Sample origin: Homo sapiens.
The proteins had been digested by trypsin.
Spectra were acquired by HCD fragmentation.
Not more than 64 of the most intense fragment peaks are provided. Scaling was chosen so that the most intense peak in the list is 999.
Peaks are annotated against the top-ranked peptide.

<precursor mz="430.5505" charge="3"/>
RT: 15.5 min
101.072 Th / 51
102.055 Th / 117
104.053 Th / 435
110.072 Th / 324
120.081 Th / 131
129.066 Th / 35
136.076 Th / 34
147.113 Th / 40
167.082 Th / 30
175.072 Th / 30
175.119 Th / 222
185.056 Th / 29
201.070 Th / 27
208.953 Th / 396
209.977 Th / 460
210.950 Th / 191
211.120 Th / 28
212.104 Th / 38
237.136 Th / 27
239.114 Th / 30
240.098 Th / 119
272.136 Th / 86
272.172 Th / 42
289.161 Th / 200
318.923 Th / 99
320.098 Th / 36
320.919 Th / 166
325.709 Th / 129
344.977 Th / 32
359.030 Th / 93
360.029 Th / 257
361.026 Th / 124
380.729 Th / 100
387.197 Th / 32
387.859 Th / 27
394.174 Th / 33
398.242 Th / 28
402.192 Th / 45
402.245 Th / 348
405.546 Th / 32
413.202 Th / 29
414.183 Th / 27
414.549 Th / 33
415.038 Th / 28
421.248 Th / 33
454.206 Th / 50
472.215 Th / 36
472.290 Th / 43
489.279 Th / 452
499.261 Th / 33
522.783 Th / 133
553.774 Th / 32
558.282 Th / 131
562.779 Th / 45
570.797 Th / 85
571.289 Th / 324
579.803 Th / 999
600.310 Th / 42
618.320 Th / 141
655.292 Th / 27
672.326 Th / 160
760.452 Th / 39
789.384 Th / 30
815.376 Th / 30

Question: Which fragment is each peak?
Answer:
175.119: y_1
289.161: y_2
402.245: y_3
489.279: y_4
618.320: y_5
789.384: y_7
522.783: y_9^2
579.803: y_10^2
402.192: b_3
558.282: b_5
672.326: b_6
272.136: y_2-NH3
600.310: y_5-H2O
570.797: y_10-H2O^2
571.289: y_10-NH3^2
655.292: b_6-NH3
102.055: imm. E
104.053: imm. M

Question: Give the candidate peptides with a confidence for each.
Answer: MNRVGNESLNR
Conf.: 99%

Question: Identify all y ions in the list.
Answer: y1, y2, y3, y4, y5, y7, y9 and y10.

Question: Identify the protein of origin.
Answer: DNA-directed RNA polymerase I subunit RPA49 (POLR1E, Q9GZS1), residues 156 to 166.